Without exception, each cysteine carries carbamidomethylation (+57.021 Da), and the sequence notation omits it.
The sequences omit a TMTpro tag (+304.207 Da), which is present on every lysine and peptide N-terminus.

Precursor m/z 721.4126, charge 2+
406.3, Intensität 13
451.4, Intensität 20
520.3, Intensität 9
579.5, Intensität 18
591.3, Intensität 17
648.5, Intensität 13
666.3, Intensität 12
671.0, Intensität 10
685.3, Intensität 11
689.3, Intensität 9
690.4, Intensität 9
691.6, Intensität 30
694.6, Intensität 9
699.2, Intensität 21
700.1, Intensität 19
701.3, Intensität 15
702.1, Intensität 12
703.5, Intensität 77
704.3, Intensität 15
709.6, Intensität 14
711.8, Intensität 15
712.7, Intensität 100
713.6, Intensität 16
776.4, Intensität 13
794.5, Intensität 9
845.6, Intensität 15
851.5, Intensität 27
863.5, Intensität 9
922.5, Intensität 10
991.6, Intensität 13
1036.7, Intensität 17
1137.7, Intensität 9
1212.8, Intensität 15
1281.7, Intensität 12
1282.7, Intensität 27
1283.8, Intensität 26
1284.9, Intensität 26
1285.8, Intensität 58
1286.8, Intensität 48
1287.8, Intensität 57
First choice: TNAGAGSGAK 0.99
Chemical formula: C48[13C]14H106N14[15N]4O20 | Monoisotopic mass: 1440.8182 Da | Precursor error: -5.2 ppm | Matched intensity: 34% | Backbone bonds with an ion: 7 of 9 | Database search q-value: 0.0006 | From protein: Armadillo repeat-containing X-linked protein 1 (ARMCX1, Q9P291) | Protein's organism: Homo sapiens | Order not shown by the fragments: A5-G6, G8-A9
Assigned peaks: 451.4 is y1, 579.5 is y3, 666.3 is y4, 794.5 is y6, 851.5 is y7, 922.5 is y8, 1036.7 is y9, 406.3 is b1, 520.3 is b2, 591.3 is b3, 776.4 is b6, 863.5 is b7, 991.6 is b9, 648.5 is b4 or y4-H2O, 712.7 is precursor-H2O(2+)

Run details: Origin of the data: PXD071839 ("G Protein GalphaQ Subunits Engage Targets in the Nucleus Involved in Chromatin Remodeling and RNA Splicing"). The sample is from Homo sapiens. Recorded for this sample: strain: HEK293A; material: cells; extract: streptavidin pulldown of biotinylated proteins; multiplexed conditions: Galphaq(Q209L)-TurboID, Galphaq(wild type)-TurboID, TurboID-CaaX control. Peptides were generated by digestion with trypsin. Instrument: Orbitrap Fusion, CID. MS2 resolution: low (0.5 m/z tolerance).